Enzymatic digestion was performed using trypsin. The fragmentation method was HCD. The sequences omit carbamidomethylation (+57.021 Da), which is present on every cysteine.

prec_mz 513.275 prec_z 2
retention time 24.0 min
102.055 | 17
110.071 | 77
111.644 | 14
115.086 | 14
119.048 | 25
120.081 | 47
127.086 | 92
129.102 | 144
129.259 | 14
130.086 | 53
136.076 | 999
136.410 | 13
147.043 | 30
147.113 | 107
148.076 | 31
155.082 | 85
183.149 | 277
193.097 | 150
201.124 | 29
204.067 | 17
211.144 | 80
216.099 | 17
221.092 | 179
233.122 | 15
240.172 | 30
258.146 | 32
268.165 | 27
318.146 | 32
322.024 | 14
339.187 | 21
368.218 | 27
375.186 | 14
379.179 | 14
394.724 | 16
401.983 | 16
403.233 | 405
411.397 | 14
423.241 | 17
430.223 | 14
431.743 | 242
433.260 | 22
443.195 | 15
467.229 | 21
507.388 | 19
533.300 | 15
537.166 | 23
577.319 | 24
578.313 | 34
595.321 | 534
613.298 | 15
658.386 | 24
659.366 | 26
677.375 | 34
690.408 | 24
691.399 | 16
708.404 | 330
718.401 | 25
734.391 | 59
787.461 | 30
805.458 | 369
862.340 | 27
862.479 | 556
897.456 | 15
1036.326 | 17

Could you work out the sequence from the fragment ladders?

Neutral mass 1024.535 Da (precursor m/z 513.275, 2+).

With water plus a proton (19.018) as the starting point, the y ladder from the C-terminus reads:
y1 147.113: +128.095 = K
y? 595.321: +448.208 = a gap, not read here
y? 708.404: +113.083 = L/I
y? 805.458: +97.054 = P
y? 862.479: +57.021 = G
Remaining mass between the last y ion and MH+: 163.06 = Y

b series, N-terminal end first, starting from the mass of a proton (1.007):
b2 221.092: +220.085 = a gap that may be G + Y (this step gives no order)
b3 318.146: +97.054 = P

From these steps alone: YGPL[448.208]K. L = Leu or Ile.

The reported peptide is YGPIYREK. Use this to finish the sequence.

YRE weighs 448.207, for the gap of 448.208.
Whole peptide: calculated 1024.534 Da, measured 1024.535.

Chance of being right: 0.99
Assigned peaks:
m/z 147.11: y1 +K
m/z 595.32: y4 +YRE
m/z 708.40: y5 +I
m/z 805.46: y6 +P
m/z 403.23: y6++
m/z 862.48: y7 +G
m/z 431.74: y7++
m/z 221.09: b2 +YG
m/z 318.15: b3 +P
m/z 129.10: y1-H2O
m/z 130.09: y1-NH3
m/z 258.15: y2-H2O
m/z 193.10: a2
m/z 127.09: internal-GP-CO
m/z 155.08: internal-GP
m/z 183.15: internal-PI-CO
m/z 211.14: internal-PI
m/z 268.17: internal-GPI
m/z 102.06: E immonium
m/z 136.08: Y immonium